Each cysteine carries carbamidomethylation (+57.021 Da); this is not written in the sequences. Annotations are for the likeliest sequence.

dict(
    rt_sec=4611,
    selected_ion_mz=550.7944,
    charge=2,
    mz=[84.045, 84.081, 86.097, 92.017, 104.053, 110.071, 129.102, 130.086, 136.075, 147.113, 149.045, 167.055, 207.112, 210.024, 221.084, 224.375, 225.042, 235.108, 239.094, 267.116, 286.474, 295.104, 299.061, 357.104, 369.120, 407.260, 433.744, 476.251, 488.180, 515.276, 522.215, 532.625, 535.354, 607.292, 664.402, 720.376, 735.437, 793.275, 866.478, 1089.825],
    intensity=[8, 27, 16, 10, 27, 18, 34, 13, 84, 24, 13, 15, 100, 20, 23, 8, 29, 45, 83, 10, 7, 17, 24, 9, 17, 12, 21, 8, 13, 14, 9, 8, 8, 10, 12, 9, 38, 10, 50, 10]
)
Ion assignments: y1 at 147.113 | y3 at 407.260 | y4 at 535.354 | y5 at 664.402 | y6 at 735.437 | y7 at 866.478 | y7++ at 433.744 | y8++ at 515.276 | b2 at 235.108 | y1-H2O at 129.102 | y1-NH3 at 130.086 | a2 at 207.112 | AEKF internal at 476.251 | immonium E-H2O at 84.045 | immonium K-NH3 at 84.081 | immonium L/I at 86.097 | immonium M at 104.053 | immonium Y at 136.075
ID: AYMAEKFLK
Est. probability: 0.99
Modified residues: none; Share of listed intensity explained: 59%; Stretches of unproven order: F7-L8

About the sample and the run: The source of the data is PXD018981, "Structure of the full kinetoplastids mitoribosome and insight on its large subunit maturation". Species listed for the study: Leishmania tarentolae and Trypanosoma cruzi cruzi. Cryo-EM study of mitoribosomes purified from the kinetoplastid parasites Leishmania tarentolae and Trypanosoma cruzi. Proteomics of the purified mitoribosome samples identifies their protein composition. The two species are analysed separately, without a treatment comparison. Peptides were generated by digestion with trypsin. MS instrument: Q Exactive.